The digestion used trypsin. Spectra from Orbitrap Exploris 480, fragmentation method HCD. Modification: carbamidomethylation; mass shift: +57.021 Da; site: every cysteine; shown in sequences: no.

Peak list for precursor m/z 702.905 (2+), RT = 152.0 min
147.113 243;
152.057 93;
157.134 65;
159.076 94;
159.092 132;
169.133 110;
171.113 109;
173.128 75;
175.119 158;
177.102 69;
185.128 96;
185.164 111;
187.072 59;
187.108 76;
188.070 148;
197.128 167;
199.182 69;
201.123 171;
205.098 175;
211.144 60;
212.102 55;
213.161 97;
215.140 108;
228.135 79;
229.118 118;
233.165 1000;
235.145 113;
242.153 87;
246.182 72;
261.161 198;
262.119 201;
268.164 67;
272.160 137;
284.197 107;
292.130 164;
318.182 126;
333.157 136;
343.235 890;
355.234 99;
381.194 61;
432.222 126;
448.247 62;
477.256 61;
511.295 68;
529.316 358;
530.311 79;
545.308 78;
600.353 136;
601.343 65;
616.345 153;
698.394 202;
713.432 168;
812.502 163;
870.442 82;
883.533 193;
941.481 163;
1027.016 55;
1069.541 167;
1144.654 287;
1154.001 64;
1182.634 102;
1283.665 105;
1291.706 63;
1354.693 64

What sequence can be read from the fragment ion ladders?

The neutral mass of the precursor (m/z 702.905, 2+) is 1403.795 Da.

y series, C-terminal end first, starting from the mass of water plus a proton (19.018):
y1 147.113: +128.095 = K
y2 246.182: +99.069 = V
y3 343.235: +97.053 = P
y4 529.316: +186.081 = W
y5 600.353: +71.037 = A
y6 713.432: +113.079 = L/I
y7 812.502: +99.070 = V
y8 883.533: +71.031 = A
y ion 1144.654: +261.121 = a gap consistent with F + N
y ion 1291.706: +147.052 = F
Interval from the last y ion to the full peptide (MH+): 113.10 = L/I

In the b series, reading runs from the N-terminus and begins at a proton (1.007):
b2 261.161: +260.154 = a gap consistent with F + L/I
b3 318.182: +57.021 = G

Given the precursor mass, the b ion at 318.182 and the y ion at 883.533 break bonds that are 204.09 apart: a gap consistent with F + G

Result: LFG[204.09]AVLAWPVK, incomplete where a mass is shown. L = Leu or Ile.

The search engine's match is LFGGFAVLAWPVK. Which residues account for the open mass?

GF weighs 204.090, for the gap of 204.09.
The whole peptide comes to 1403.797 Da, against 1403.795 measured.

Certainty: secure
Assignments: y1 (147.113); int. LA-CO (157.134); imm. W (159.092); int. PV-CO (169.133); int. AV (171.113); int. FG-CO (177.102); int. LA (185.128); int. VL-CO (185.164); int. PV (197.128); int. FG (205.098); int. VL (213.161); a2 (233.165); y2 (246.182); b2 (261.161); int. FGG (262.119); int. AVL (284.197); b3 (318.182); int. GGFA (333.157); y3 (343.235); int. AVLA (355.234); y4 (529.316); y5 (600.353); y6 (713.432); y7 (812.502); y8 (883.533); y11 (1144.654); y12 (1291.706)